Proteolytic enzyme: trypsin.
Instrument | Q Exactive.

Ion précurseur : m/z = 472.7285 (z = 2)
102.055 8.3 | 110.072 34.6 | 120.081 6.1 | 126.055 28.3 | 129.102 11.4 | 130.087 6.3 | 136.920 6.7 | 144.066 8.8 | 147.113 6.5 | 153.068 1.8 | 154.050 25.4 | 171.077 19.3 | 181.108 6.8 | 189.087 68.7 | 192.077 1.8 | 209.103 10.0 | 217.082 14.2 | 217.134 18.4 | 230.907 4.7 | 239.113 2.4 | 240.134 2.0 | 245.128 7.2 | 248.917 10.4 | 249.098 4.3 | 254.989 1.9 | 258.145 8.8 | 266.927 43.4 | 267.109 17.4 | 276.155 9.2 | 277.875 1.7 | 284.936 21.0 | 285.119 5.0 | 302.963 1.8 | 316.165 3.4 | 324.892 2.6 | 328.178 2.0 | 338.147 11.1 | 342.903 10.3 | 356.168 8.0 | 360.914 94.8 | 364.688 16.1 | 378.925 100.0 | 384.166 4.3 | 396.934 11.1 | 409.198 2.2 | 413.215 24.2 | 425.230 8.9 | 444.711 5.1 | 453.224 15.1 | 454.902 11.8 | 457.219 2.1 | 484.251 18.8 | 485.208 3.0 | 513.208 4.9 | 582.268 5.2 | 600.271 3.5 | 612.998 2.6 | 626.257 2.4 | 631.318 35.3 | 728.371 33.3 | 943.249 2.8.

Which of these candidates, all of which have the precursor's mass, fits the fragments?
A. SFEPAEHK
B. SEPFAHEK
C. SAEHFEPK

SEPFAHEK (B). Matched b and y fragment ions: 3 for A, 9 for B and 1 for C.

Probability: 99%
Peaks accounted for: imm(E) at 102.06 | imm(H) at 110.07 | imm(F) at 120.08 | y1-H2O at 129.10 | y1-NH3 at 130.09 | y1 at 147.11 | a2 at 189.09 | b2 at 217.08 | y2-H2O at 258.15 | y2 at 276.16 | y5 2+ at 316.17 | internal AHE at 338.15 | y6 2+ at 364.69 | y3 at 413.22 | internal PFAH at 453.22 | y4 at 484.25 | internal PFAHE at 582.27 | y5 at 631.32 | y6 at 728.37